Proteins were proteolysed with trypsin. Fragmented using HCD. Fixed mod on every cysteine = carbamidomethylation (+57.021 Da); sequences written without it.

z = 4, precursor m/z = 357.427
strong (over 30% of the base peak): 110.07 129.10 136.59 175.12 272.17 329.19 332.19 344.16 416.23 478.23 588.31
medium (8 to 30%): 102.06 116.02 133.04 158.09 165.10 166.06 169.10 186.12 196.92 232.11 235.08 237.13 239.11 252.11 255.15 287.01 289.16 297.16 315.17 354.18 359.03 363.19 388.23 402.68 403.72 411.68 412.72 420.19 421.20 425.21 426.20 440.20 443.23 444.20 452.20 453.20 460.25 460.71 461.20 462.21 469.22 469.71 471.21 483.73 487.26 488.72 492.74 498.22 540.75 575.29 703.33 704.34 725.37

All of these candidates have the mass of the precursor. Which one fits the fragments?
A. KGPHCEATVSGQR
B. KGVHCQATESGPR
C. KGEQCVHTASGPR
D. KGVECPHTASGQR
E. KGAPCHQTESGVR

KGEQCVHTASGPR, listed as C.

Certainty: confident
Fragment matches:
- y1, 175.12
- y2, 272.17
- y2²⁺, 136.59
- y3, 329.19
- y3²⁺, 165.10
- y4, 416.23
- y5, 487.26
- y6, 588.31
- y7, 725.37
- y7²⁺, 363.19
- y8²⁺, 412.72
- y9²⁺, 492.74
- b2, 186.12
- b3, 315.17
- b4, 443.23
- b7²⁺, 420.19
- y1-NH3, 158.09
- y2-NH3, 255.15
- y7-H2O²⁺, 354.18
- y8-H2O²⁺, 403.72
- y9-H2O²⁺, 483.73
- b2-NH3, 169.10
- b3-H2O, 297.16
- b4-H2O, 425.21
- b4-NH3, 426.20
- b7-NH3²⁺, 411.68
- b8-NH3²⁺, 462.21
- b10-H2O²⁺, 540.75
- internal-VH, 237.13
- Imm-E, 102.06
- Imm-H, 110.07
- Imm-C(cam), 133.04